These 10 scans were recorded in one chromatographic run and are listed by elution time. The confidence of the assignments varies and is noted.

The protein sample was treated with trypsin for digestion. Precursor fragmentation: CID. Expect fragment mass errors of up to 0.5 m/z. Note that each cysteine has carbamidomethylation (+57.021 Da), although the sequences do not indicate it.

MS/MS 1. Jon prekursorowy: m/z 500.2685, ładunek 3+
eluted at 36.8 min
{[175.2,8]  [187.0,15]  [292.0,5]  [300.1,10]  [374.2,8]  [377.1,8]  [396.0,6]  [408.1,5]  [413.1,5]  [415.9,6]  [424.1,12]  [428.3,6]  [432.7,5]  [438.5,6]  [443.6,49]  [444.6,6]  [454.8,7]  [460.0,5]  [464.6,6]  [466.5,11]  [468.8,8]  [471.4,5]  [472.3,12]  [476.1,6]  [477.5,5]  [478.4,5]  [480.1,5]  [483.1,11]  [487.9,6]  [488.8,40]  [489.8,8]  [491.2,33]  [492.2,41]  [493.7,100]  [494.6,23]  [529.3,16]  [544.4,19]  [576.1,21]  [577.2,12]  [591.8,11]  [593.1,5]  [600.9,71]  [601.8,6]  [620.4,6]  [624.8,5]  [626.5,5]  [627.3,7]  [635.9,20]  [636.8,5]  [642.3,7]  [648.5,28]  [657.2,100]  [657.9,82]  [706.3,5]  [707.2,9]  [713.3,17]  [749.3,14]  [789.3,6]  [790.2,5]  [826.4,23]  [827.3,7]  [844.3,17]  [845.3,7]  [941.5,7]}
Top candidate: no confident match

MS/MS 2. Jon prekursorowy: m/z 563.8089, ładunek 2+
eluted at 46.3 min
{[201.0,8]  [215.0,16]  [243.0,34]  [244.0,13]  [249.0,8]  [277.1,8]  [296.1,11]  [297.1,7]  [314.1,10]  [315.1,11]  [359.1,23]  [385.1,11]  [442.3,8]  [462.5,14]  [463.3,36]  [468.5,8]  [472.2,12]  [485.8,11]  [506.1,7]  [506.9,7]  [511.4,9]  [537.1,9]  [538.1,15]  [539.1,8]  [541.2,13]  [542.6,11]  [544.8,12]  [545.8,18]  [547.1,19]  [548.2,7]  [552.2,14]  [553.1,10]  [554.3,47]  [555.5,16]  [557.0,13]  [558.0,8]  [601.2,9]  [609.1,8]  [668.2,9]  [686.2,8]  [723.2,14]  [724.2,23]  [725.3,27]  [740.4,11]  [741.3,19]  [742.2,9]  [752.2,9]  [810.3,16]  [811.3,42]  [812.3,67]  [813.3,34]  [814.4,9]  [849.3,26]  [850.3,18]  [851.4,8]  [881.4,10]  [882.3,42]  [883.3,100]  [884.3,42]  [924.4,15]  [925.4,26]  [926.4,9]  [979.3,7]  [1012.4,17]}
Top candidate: no confident match

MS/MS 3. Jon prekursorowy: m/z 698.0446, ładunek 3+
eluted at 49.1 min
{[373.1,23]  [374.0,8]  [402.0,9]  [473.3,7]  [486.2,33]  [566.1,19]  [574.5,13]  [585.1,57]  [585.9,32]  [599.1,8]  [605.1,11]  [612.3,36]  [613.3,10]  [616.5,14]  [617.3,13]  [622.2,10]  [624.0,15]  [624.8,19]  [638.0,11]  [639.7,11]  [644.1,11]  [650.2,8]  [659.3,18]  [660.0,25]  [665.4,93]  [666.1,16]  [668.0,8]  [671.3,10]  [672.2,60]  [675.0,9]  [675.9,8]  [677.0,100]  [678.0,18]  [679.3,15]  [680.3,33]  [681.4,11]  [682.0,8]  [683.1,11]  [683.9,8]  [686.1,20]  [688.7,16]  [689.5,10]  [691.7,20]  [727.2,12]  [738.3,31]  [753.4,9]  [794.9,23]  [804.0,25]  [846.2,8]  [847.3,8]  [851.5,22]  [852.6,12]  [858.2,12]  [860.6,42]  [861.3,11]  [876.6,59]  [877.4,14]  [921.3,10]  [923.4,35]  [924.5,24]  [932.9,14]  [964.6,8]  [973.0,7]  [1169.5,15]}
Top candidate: KPEATTVPVPEVQETIPEK (90%)
Molecular formula: C93H154N22O32
Calculated mass: 2091.1100 Da
Fragment annotation: y3 = 373.1, y3 isotope = 374.0, y4 = 486.2, y10++ = 585.1, b12++ = 624.8, b13++ = 688.7, b7 = 727.2, b14++ = 753.4, b15++ = 804.0, b16-H2O++ = 851.5, b16++ = 860.6, b9 = 923.4, b9 isotope = 924.5, b18-H2O++ = 964.6, y10 = 1169.5

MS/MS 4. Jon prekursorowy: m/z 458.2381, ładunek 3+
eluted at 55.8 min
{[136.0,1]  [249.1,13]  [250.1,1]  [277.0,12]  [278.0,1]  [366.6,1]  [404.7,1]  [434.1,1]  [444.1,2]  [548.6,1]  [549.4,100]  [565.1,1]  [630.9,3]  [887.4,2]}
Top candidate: unknown

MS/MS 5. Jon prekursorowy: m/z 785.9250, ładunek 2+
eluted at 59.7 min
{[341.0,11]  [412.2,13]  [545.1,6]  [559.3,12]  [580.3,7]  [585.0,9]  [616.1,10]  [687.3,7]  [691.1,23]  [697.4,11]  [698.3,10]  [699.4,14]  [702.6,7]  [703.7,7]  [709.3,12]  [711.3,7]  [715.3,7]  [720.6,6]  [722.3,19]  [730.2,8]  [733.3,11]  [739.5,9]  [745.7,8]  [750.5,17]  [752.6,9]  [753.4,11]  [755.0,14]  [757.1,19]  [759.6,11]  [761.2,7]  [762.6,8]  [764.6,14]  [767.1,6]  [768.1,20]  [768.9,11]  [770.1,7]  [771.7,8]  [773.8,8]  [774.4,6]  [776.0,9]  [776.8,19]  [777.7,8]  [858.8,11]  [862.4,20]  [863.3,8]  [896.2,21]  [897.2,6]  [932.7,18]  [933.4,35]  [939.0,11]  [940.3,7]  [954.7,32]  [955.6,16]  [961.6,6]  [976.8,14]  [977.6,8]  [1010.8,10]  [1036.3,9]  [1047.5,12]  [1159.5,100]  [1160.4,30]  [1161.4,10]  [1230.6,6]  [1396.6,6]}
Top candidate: LNLAPTVTSELEQR (99%)
Molecular formula: C67H115N19O24
Calculated mass: 1569.8362 Da
Fragment annotation: b3 = 341.0, b4 = 412.2, y4 = 545.1, y10++ = 580.3, y11++ = 616.1, b7 = 709.3, y6 = 761.2, parent-H2O++ = 776.8, y7 = 862.4, y7 isotope = 863.3, y8 = 961.6, y10 = 1159.5, y10 isotope = 1160.4, y11 = 1230.6, b13 = 1396.6

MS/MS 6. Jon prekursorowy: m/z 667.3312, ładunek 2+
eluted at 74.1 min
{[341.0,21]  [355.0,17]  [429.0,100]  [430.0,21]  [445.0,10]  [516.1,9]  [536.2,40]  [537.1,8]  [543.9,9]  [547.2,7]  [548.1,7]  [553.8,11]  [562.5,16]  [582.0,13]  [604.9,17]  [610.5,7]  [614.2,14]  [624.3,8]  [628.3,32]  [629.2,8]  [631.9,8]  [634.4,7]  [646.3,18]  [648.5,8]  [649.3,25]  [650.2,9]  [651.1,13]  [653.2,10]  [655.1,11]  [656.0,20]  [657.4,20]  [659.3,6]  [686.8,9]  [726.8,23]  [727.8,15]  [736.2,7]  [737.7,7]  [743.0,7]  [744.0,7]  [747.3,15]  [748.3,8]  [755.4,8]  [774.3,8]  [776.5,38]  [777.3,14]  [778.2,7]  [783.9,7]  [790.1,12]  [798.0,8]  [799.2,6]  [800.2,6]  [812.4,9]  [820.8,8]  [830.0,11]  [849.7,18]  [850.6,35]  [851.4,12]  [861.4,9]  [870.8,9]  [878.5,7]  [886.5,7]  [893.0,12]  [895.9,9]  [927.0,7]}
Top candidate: DFPLALDIGCGR (50%); else none of these (50%)
Fragment annotation: y10++ = 536.2, b6 = 657.4, y6-H2O = 659.3, y8 = 861.4

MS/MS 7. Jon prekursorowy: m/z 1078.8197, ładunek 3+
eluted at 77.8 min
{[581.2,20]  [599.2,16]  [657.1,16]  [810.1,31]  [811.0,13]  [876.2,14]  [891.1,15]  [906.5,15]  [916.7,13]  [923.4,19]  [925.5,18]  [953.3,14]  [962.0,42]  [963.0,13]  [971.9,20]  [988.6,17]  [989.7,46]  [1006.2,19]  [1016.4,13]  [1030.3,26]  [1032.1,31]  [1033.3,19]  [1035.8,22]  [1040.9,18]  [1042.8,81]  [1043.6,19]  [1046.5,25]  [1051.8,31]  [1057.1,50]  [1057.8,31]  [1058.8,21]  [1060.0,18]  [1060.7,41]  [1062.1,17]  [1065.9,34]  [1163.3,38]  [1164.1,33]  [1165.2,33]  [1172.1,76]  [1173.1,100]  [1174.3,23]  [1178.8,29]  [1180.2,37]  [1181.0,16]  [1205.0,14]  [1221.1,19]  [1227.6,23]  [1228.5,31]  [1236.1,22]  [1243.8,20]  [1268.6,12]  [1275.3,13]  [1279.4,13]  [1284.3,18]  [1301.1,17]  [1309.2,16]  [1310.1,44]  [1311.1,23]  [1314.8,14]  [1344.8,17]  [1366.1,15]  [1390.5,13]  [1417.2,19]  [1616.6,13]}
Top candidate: unidentified

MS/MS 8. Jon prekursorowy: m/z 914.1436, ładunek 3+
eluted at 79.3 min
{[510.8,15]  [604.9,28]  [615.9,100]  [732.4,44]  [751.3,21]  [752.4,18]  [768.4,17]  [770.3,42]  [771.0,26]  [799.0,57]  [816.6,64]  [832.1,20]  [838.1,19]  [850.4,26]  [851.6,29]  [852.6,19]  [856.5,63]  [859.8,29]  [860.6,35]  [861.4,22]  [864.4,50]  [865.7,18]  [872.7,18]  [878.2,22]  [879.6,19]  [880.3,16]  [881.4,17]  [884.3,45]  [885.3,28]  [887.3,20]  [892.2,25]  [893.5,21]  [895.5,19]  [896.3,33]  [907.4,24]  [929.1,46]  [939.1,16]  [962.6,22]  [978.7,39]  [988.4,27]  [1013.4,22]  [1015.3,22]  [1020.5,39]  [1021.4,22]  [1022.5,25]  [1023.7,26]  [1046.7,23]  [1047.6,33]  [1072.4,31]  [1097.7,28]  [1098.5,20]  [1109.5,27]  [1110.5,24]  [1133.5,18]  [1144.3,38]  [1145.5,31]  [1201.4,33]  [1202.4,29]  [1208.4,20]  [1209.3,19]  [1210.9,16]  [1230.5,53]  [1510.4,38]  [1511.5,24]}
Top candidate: [-17.0265]-QVEALGLATGVSPAPGTPSPPPAATVTDR (90%)
Molecular formula: C120H194N32O41
Calculated mass: 2739.4079 Da
Fragment annotation: y12++ = 604.9, y15++ = 732.4, y17++ = 816.6, y18++ = 859.8, a10 = 895.5, b20++ = 907.4, y21++ = 988.4, b11 = 1022.5, b12 = 1109.5, b12 isotope = 1110.5, y26++ = 1201.4, y12 = 1208.4, y12 isotope = 1209.3

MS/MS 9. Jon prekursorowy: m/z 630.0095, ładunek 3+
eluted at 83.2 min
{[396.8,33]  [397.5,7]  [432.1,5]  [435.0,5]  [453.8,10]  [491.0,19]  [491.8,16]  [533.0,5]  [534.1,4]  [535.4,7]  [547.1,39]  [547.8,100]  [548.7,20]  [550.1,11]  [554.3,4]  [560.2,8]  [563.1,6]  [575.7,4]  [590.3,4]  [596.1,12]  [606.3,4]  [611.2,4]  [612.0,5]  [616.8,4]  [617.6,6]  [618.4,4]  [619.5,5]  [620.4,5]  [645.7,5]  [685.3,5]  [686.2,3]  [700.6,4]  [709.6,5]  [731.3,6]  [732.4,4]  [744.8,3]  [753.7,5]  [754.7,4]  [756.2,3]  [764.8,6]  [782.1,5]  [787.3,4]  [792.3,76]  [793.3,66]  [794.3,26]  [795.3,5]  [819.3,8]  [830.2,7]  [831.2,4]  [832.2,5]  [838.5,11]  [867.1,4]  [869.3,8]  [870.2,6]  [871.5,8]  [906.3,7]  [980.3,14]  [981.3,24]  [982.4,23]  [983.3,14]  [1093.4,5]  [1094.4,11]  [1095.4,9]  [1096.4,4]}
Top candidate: LVLLDLSDISCVQDVAK (90%)
Molecular formula: C82H142N20O28S
Calculated mass: 1887.0023 Da
Fragment annotation: y4 = 432.1, y8++ = 453.8, b5 = 554.3, y5 = 560.2, y11++ = 611.2, y7 = 819.3, y15++ = 838.5, b8 = 869.3, b16++ = 871.5, y8 = 906.3

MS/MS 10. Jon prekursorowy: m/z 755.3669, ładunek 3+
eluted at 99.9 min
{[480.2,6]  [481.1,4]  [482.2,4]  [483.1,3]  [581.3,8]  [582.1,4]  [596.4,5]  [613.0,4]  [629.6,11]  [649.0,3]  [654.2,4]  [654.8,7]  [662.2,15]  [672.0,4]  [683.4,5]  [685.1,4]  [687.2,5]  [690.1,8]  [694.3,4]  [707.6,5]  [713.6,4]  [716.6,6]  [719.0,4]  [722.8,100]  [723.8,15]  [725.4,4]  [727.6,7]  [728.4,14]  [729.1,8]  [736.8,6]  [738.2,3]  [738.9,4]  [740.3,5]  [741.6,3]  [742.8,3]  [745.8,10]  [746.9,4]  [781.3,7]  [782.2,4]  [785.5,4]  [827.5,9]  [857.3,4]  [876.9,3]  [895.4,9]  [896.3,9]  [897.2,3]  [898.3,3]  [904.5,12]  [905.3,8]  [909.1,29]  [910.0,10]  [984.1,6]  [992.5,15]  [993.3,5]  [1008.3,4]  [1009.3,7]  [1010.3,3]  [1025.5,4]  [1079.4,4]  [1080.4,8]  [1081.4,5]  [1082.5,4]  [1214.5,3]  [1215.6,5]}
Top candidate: not identified